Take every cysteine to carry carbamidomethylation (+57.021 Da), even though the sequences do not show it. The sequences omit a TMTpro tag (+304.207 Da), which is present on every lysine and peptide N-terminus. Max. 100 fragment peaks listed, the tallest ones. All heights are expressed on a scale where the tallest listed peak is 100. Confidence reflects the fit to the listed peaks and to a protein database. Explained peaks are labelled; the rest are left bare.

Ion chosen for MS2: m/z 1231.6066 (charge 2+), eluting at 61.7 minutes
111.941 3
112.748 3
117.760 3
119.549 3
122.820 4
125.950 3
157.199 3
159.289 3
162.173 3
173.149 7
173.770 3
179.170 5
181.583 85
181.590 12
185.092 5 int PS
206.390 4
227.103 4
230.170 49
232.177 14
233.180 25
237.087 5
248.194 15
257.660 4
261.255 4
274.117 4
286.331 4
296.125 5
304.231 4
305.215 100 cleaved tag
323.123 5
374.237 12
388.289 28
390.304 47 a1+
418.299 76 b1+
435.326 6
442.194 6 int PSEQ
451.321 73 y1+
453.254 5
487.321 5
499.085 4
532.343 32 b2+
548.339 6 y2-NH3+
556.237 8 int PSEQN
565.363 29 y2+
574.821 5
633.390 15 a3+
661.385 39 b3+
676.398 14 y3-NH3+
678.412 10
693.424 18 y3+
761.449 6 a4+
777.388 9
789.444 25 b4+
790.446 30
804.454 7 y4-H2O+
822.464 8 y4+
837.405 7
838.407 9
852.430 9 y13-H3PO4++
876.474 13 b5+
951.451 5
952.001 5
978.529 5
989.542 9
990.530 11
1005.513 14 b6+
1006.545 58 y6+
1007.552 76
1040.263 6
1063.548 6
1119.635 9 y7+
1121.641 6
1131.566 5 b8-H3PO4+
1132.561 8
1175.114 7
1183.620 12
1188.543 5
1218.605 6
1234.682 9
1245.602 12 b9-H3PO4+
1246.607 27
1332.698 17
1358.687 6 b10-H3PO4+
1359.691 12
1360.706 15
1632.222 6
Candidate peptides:
1) INEQSEGS[Phospho]NLPSEQNK, almost certain
Theoretical neutral mass: 2461.1983 Da | Cleavages seen: 12 of 15 | Protein match: Regulator of chromosome condensation, putative (PF3D7_0711500, C0H4M6) | Protein positions: 573-588

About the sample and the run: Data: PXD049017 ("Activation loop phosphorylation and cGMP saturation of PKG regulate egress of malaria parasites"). The sample analysed here came from Plasmodium falciparum 3D7. Experimental condition: strain: 3D7; material: schizonts; treatment: compound 2 for 2 h then washout for 15 min; extract: phosphopeptides (SMOAC TiO2 and Fe-NTA), high pH reversed-phase fraction; tmt mix: PKG-GFP control, pkg T695A and pkg T695E lines (rapamycin treated), 3 biological x 2 technical replicates; fraction: 4. Proteins were cut into peptides with trypsin. Recorded with HCD fragmentation (instrument: Orbitrap Eclipse).